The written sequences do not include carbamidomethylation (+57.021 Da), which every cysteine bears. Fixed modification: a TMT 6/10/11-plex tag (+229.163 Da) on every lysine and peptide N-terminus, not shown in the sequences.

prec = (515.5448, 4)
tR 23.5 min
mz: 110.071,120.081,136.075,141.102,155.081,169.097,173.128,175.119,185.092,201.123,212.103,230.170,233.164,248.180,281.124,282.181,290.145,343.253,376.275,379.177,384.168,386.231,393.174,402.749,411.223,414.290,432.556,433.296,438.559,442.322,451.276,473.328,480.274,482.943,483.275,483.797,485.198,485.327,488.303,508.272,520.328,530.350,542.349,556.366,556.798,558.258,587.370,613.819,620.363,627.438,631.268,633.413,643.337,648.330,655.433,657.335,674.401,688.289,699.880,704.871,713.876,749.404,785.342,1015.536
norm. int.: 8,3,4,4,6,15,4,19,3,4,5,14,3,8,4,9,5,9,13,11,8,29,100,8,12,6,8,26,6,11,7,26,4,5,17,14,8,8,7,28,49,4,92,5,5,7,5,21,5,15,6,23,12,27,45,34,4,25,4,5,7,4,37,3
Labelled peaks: {"230.170": "tag ion", "376.275": "y1", "433.296": "y2", "508.272": "b7 2+", "520.328": "y3", "556.798": "b8 2+", "613.819": "b9 2+", "633.413": "y4", "648.330": "b10-H2O 2+", "657.335": "b10 2+", "704.871": "b11-H2O 2+", "713.876": "b11 2+", "1015.536": "b7"}
Rank 1: RNPTSTEPNSIISGK (prob. 99%)
Molecular formula: C82[13C]8H153N23[15N]2O29; Calculated mass: 2058.1475 Da; Precursor error: +1.3 ppm; Protein match: DNA ligase (DQK91_21210, A0A6P1ZC69); Protein positions: 173-187; Taxon: Oceanidesulfovibrio marinus; Measured neutral mass: 2058.150 Da; Order taken from the database: R1-E7

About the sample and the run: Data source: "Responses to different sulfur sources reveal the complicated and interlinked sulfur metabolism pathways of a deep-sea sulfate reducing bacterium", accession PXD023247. Origin (species): Oceanidesulfovibrio marinus. Recorded for this sample: run type: fraction series; strain: CS1; material: cells. The protease here was trypsin. Fragment spectra were generated by HCD and measured on Q Exactive Plus.